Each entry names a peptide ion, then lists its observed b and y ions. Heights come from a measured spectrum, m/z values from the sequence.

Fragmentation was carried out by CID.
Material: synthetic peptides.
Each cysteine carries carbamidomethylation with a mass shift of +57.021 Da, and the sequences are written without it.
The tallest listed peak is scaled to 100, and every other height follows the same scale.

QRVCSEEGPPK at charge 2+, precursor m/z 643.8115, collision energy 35
244.166	13	y2
285.167	2	b2
316.153	1	b5(2+)
328.666	1	y6(2+)
341.218	32	y3
372.182	1	y7(2+)
384.235	9	b3
398.240	100	y4
445.195	1	b7(2+)
473.706	7	b8(2+)
522.232	19	b9(2+)
527.282	48	y5
544.266	13	b4
570.759	22	b10(2+)
579.782	13	y10(2+)
656.325	4	y6
743.357	18	y7
760.341	44	b6
889.383	95	b7
903.388	10	y8
946.405	57	b8
1002.456	21	y9
1043.458	7	b9
1140.510	4	b10
1158.557	9	y10

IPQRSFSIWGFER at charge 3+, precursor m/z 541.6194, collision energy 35
175.119	2	y1
211.144	2	b2
226.119	1	y3(2+)
248.156	1	b4(2+)
254.629	1	y4(2+)
291.672	1	b5(2+)
304.162	3	y2
339.203	30	b3
347.669	28	y5(2+)
365.206	6	b6(2+)
404.211	8	y6(2+)
408.722	19	b7(2+)
447.727	3	y7(2+)
451.230	45	y3
465.264	20	b8(2+)
495.304	3	b4
508.251	92	y4
521.261	3	y8(2+)
558.303	15	b9(2+)
582.336	1	b5
586.814	10	b10(2+)
642.828	3	y10(2+)
660.348	1	b11(2+)
694.331	80	y5
706.857	39	y11(2+)
724.870	4	b12(2+)
729.404	5	b6
755.383	100	y12(2+)
807.415	7	y6
816.436	24	b7
894.447	5	y7
929.520	26	b8
1041.515	1	y8
1115.600	1	b9
1128.547	1	y9
1172.621	1	b10
1319.690	1	b11

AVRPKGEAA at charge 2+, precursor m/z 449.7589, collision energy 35
161.092	4	y2
171.113	7	b2
290.135	1	y3
305.195	1	b6(2+)
327.214	1	b3
347.156	4	y4
364.706	100	y7(2+)
369.716	17	b7(2+)
405.235	38	b8(2+)
414.240	5	y8(2+)
424.267	4	b4
475.251	1	y5
552.362	3	b5
572.304	1	y6
728.405	32	y7
738.426	9	b7
809.463	1	b8
827.473	1	y8

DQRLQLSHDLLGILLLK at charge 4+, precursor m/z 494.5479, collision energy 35
147.113	1	y1
187.144	1	y3(2+)
200.601	1	b3(2+)
243.686	11	y4(2+)
244.093	4	b2
257.143	1	b4(2+)
260.197	6	y2
300.228	3	y5(2+)
321.172	6	b5(2+)
328.739	5	y6(2+)
365.184	7	b9(3+)
373.281	24	y3
377.714	2	b6(2+)
378.913	1	y10(3+)
385.281	5	y7(2+)
400.194	2	b3
402.879	18	b10(3+)
421.230	1	b7(2+)
440.574	7	b11(3+)
441.823	1	y8(2+)
445.618	2	y12(3+)
459.581	6	b12(3+)
486.365	53	y4
488.305	2	y13(3+)
497.276	1	b13(3+)
499.336	1	y9(2+)
513.278	2	b4
525.999	1	y14(3+)
534.970	4	b14(3+)
547.273	12	b9(2+)
567.866	1	y10(2+)
572.665	2	b15(3+)
578.033	41	y15(3+)
599.449	7	y5
603.815	85	b10(2+)
610.360	1	b16(3+)
611.382	5	y11(2+)
620.719	2	y16(3+)
641.337	2	b5
656.471	43	y6
660.357	24	b11(2+)
667.924	23	y12(2+)
688.868	100	b12(2+)
731.953	7	y13(2+)
745.410	47	b13(2+)
754.421	1	b6
769.555	9	y7
788.495	2	y14(2+)
801.952	10	b14(2+)
841.453	1	b7
858.494	2	b15(2+)
866.546	1	y15(2+)
882.639	1	y8
915.036	1	b16(2+)
978.512	1	b8
997.666	1	y9
1093.538	1	b9
1134.724	1	y10

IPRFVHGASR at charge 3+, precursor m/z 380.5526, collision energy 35
167.098	1	y3(2+)
175.119	3	y1
184.126	1	b3(2+)
211.144	1	b2
257.660	1	b4(2+)
262.151	2	y2
264.138	15	y5(2+)
307.195	1	b5(2+)
313.672	1	y6(2+)
333.188	5	y3
367.245	2	b3
375.724	7	b6(2+)
390.210	55	y4
404.235	8	b7(2+)
439.753	3	b8(2+)
465.257	6	y8(2+)
483.269	1	b9(2+)
513.783	100	y9(2+)
514.314	100	b4
527.268	7	y5
613.382	16	b5
626.337	1	y6
750.441	1	b6
773.405	1	y7
807.462	1	b7
878.500	1	b8